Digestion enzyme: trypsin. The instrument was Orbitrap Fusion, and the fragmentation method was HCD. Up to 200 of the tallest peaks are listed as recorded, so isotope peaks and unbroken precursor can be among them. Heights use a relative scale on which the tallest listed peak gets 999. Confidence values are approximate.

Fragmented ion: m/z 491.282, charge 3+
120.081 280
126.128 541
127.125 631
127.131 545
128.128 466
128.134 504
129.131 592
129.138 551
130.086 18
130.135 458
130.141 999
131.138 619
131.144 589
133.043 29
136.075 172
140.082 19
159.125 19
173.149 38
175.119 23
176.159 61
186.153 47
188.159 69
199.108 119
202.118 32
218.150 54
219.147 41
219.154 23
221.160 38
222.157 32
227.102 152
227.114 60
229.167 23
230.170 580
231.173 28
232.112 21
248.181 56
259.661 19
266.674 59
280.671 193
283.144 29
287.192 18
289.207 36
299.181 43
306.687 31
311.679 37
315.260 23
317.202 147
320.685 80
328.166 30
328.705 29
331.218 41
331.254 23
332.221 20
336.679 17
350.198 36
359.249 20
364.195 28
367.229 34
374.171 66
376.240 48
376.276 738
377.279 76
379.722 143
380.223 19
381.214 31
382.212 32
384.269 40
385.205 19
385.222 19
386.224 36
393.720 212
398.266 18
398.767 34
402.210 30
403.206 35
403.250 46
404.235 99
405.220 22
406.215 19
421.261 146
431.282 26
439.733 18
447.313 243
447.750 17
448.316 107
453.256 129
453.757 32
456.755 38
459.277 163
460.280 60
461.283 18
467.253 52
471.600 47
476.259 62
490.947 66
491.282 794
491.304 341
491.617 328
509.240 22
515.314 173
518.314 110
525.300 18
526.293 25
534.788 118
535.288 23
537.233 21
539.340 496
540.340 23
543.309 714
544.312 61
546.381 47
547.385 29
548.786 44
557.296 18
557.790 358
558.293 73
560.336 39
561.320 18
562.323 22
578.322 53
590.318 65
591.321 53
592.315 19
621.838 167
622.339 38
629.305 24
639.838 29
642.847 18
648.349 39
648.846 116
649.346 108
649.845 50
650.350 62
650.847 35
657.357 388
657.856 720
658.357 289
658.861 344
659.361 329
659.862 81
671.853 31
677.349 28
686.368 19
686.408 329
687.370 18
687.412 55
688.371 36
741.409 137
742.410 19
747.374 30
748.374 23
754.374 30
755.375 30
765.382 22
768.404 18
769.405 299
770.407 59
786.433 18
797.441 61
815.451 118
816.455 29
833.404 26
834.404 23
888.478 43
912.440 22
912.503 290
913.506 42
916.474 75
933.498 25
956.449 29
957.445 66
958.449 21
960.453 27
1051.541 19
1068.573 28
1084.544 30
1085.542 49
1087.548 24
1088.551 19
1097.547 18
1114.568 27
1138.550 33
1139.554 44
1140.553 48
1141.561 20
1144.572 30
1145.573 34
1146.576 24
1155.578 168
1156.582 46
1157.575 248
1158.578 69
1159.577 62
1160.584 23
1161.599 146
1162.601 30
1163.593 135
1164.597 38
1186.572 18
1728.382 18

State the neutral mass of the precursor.
With 1.00728 as the proton mass, (m/z − 1.00728) × 3 = 1470.824 Da.

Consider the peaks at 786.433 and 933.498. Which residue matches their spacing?
Subtraction gives 147.065, which matches the residue mass of phenylalanine (F) (147.068).

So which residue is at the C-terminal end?
K (lysine).

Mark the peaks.
immonium F at 120.081 | reporter at 126.128 | reporter at 127.125 | reporter at 127.131 | reporter at 128.128 | reporter at 128.134 | reporter at 129.131 | reporter at 129.138 | reporter at 130.135 | reporter at 130.141 | reporter at 131.138 | reporter at 131.144 | immonium Y at 136.075 | int PE-CO at 199.108 | int PE at 227.102 | whole tag at 230.170 | whole tag isotope at 231.173 | b3++ at 280.671 | a1 at 289.207 | b1 at 317.202 | b4-NH3++ at 320.685 | y1-NH3 at 359.249 | int PEF at 374.171 | a2 at 376.240 | y1 at 376.276 | y1 isotope at 377.279 | b5-NH3++ at 385.205 | b2-H2O at 386.224 | b5++ at 393.720 | b2 at 404.235 | y5-H2O++ at 447.750 | y5++ at 456.755 | b6++ at 467.253 | p+++ at 491.282 | p+++ isotope at 491.617 | y6-NH3++ at 526.293 | int PEFY at 537.233 | y2 at 539.340 | y2 isotope at 540.340 | b3-NH3 at 543.309 | b3-NH3 isotope at 544.312 | b7++ at 548.786 | b3 at 560.336 | y7++ at 578.322 | y3 at 686.408 | y3 isotope at 687.412 | b5-NH3 at 769.405 | b5-NH3 isotope at 770.407 | b5 at 786.433 | y4-H2O at 797.441 | y4 at 815.451 | y4 isotope at 816.455 | y5 at 912.503 | y5 isotope at 913.506 | b6-NH3 at 916.474 | b6 at 933.498

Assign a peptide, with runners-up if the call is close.
(tmt)-SSRPEFYK(tmt)
Match confidence: confident, 99%

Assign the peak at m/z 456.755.
The signal at m/z 456.755 is annotated y5++: the last 5 residues (PEFYK), charge 2+.